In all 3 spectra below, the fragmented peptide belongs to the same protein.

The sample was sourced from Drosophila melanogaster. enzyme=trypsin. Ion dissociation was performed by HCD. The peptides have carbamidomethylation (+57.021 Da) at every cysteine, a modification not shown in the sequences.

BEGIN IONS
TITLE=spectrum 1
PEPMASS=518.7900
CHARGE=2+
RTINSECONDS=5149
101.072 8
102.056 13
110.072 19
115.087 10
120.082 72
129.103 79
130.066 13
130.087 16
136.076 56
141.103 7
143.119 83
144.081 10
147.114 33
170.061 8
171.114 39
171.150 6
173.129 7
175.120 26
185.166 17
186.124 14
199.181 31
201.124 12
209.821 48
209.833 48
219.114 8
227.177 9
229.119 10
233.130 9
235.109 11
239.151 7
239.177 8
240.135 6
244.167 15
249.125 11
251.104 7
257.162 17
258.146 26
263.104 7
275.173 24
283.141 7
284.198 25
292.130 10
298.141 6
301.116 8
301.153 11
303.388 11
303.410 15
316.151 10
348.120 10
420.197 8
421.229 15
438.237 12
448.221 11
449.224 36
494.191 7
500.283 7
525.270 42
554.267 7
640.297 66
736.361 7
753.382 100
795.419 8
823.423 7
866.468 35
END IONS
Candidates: {"GLILDSYQK": "near certain"}
Peak assignments: y(1) +K at 147.114 | y(2) +Q at 275.173 | y(3) +Y at 438.237 | y(4) +S at 525.270 | y(5) +D at 640.297 | y(6) +L at 753.382 | y(7) +I at 866.468 | b(2) +GL at 171.114 | b(3) +I at 284.198 | y(1)-H2O at 129.103 | y(1)-NH3 at 130.087 | y(2)-H2O at 257.162 | y(2)-NH3 at 258.146 | y(6)-NH3 at 736.361 | a(2) at 143.119 | internal LI-CO at 199.181 | internal LD-CO at 201.124 | internal LI at 227.177 | internal LD at 229.119 | internal SY at 251.104 | internal YQ at 292.130 | internal LDS-H2O at 298.141 | internal LDS at 316.151 | internal DSYQ at 494.191 | immonium Q at 101.072 | immonium Y at 136.076

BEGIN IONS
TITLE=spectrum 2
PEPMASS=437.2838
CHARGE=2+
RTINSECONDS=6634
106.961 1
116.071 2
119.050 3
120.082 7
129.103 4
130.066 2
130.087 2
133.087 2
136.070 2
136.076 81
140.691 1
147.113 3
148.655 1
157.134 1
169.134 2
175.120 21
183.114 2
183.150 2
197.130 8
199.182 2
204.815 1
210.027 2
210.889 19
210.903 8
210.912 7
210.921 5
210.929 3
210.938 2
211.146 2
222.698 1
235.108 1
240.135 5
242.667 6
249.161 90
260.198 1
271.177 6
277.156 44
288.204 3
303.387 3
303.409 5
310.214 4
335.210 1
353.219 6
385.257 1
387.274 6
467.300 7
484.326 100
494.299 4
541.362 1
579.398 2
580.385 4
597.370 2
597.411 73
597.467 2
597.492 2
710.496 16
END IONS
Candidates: {"YLLPVIR": "near certain"}
Peak assignments: y(1) +R at 175.120 | y(2) +I at 288.204 | y(3) +V at 387.274 | y(4) +P at 484.326 | y(4)++ at 242.667 | y(5) +L at 597.411 | y(6) +L at 710.496 | b(2) +YL at 277.156 | y(2)-NH3 at 271.177 | y(4)-NH3 at 467.300 | y(5)-NH3 at 580.385 | a(2) at 249.161 | internal PV-CO at 169.134 | internal LP-CO at 183.150 | internal PV at 197.130 | internal LP at 211.146 | internal LPV at 310.214 | immonium Y at 136.076

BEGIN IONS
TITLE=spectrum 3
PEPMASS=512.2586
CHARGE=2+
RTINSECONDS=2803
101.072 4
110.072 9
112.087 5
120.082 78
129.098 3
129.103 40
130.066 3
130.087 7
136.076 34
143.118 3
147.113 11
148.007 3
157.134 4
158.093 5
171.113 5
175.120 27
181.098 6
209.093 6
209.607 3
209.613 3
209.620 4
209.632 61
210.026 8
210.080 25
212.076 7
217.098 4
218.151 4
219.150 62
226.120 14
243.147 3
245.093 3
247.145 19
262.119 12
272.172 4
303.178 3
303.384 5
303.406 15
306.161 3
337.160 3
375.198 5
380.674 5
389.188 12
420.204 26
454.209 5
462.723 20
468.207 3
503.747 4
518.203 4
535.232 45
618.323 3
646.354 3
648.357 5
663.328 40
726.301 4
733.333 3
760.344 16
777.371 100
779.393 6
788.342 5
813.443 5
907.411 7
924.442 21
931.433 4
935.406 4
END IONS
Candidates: {"VFNKDNMR": "near certain"}
Peak assignments: y(1) +R at 175.120 | y(2) +M at 306.161 | y(3) +N at 420.204 | y(4) +D at 535.232 | y(5) +K at 663.328 | y(6) +N at 777.371 | y(6)++ at 389.188 | y(7) +F at 924.442 | y(7)++ at 462.723 | b(2) +VF at 247.145 | y(1)-NH3 at 158.093 | y(4)-NH3 at 518.203 | y(6)-NH3 at 760.344 | y(6)-NH3++ at 380.674 | y(7)-NH3 at 907.411 | y(7)-NH3++ at 454.209 | a(2) at 219.150 | precursor-NH3++ at 503.747 | internal NK at 243.147 | internal FN at 262.119 | immonium R-NH3 at 112.087 | immonium F at 120.082

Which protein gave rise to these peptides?
Presequence protease, mitochondrial (CG3107, Q9V9E3).

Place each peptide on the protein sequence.
GLILDSYQK (566-574), VFNKDNMR (796-803), YLLPVIR (886-892).

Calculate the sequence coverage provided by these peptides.
2% of the protein: 24 of 1034 residues.